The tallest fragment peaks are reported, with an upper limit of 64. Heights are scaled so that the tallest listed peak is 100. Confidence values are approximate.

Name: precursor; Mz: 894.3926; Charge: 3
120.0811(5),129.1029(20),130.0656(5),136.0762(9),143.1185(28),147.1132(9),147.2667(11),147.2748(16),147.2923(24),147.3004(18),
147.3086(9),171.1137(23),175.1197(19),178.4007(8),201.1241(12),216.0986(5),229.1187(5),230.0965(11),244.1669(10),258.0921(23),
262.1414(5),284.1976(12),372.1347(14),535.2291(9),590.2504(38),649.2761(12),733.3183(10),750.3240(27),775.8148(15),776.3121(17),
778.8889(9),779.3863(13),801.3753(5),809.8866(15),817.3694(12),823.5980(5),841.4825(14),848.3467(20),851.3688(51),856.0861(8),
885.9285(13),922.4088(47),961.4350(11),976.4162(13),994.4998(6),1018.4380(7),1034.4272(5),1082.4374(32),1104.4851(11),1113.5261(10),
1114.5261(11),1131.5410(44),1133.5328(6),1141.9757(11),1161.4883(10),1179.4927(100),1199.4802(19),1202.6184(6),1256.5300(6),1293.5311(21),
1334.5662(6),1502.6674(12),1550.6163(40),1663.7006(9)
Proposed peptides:
- GLLDSEDC(+57.02)KLPC(+57.02)NPC(+57.02)ATTNAC(+57.02)ER: near certain
Calculated mass: 2680.1350 Da
Matched intensity: 67%
Measured neutral mass: 2680.156 Da
Annotation:
143.1185 a2
171.1137 b2
175.1197 y1
201.1241 int. LD-28
216.0986 int. TN
229.1187 int. LD
230.0965 int. PC(+57.02)-28
258.0921 int. PC(+57.02)
284.1976 b3
372.1347 int. PC(+57.02)N
535.2291 y4
590.2504 y10^2
649.2761 y5
750.3240 y6
775.8148 y13^2
776.3121 y13^2 iso1
851.3688 y7
922.4088 y8
976.4162 y16^2
1082.4374 y9
1113.5261 b10-18
1114.5261 b10-17
1131.5410 b10
1141.9757 y19^2
1161.4883 y10-18
1179.4927 y10
1199.4802 y20^2
1293.5311 y11
1502.6674 b13
1550.6163 y13
1663.7006 y14

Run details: Digestion: trypsin. How were the spectra acquired? On Orbitrap Fusion Lumos, using HCD.